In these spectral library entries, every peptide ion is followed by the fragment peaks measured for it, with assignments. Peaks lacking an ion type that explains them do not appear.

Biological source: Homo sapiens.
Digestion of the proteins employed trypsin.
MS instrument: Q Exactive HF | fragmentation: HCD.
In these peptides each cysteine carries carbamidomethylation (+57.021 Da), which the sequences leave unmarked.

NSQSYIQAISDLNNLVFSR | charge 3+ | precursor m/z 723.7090
[
175.1200, 251 = y_1
201.1258, 191 = int IS
202.0836, 115 = b_2
228.1347, 111 = int LN
229.1185, 119 = int DL
242.1499, 154 = int IQ
262.1531, 203 = y_2
330.1425, 117 = b_3
409.2217, 472 = y_3
508.2901, 442 = y_4
562.2335, 184 = b_5-H2O
621.3788, 242 = y_5
693.3280, 150 = b_6
735.4145, 358 = y_6
832.4244, 140 = y_7-NH3
849.4607, 651 = y_7
875.4061, 179 = b_8-NH3
892.4300, 272 = b_8
962.5413, 317 = y_8
988.4797, 114 = b_9-NH3
1077.5791, 309 = y_9
1146.5778, 115 = y_10-H2O
1147.5815, 213 = y_10-NH3
1164.6112, 999 = y_10
1277.6754, 132 = y_11
]
How sure: high

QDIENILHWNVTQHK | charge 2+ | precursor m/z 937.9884
[
129.1031, 527 = y_1-H2O
130.0866, 195 = y_1-NH3
147.1143, 359 = y_1
244.0904, 351 = b_2
284.1765, 308 = y_2
315.1688, 527 = int NVT
357.1764, 218 = b_3
513.2820, 265 = y_4
583.2471, 206 = b_5-NH3
686.3624, 295 = y_11-H2O 2+
696.3331, 387 = b_6-NH3
865.4233, 192 = y_14-NH3 2+
912.4697, 341 = y_7
928.9637, 428 = prec-H2O 2+
929.4609, 999 = prec-NH3 2+
1049.5337, 451 = y_8
1162.6062, 345 = y_9
1263.6031, 508 = b_10
]
How sure: high

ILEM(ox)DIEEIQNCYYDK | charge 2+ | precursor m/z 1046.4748
[
147.1135, 380 = y_1
199.1813, 520 = a_2
227.1770, 467 = b_2
262.1419, 316 = y_2
356.2197, 186 = b_3
374.1035, 400 = int EM(ox)D-H2O
376.1572, 162 = int M(ox)DI
390.1721, 157 = int LEM(ox)
392.1148, 233 = int EM(ox)D
425.2007, 340 = y_3
588.2711, 291 = y_4
618.2859, 479 = b_5
731.3502, 157 = b_6
748.3083, 322 = y_5
862.3491, 555 = y_6
973.3846, 318 = y_7-NH3
989.4380, 201 = b_8
990.4099, 770 = y_7
1103.5013, 517 = y_8
1215.5076, 167 = y_9-NH3
1232.5409, 602 = y_9
1344.5554, 205 = y_10-NH3
1361.5942, 999 = y_10
1474.6456, 308 = y_11
1589.6559, 346 = y_12
1848.7120, 405 = y_14-NH3
]
How sure: high

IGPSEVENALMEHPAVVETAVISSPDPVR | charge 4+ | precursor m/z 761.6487
[
213.0876, 63 = int PD
229.1177, 56 = int EV
292.1640, 92 = y_5 2+
312.1570, 65 = int DPV
371.2431, 658 = y_3
583.3218, 580 = y_5
670.3567, 319 = y_6
712.3557, 56 = b_7
739.3678, 64 = y_7-H2O
757.3870, 999 = y_7
788.3838, 66 = b_15 2+
837.9109, 222 = b_16 2+
870.4728, 447 = y_8
879.4091, 61 = b_9-H2O
887.4465, 244 = b_17 2+
897.4290, 96 = b_9
951.9662, 150 = b_18 2+
969.5424, 126 = y_9
993.4771, 329 = b_10-NH3
1002.4894, 98 = b_19 2+
1010.5054, 81 = b_10
1029.0016, 129 = b_20-H2O 2+
1038.0042, 125 = b_20 2+
]
How sure: high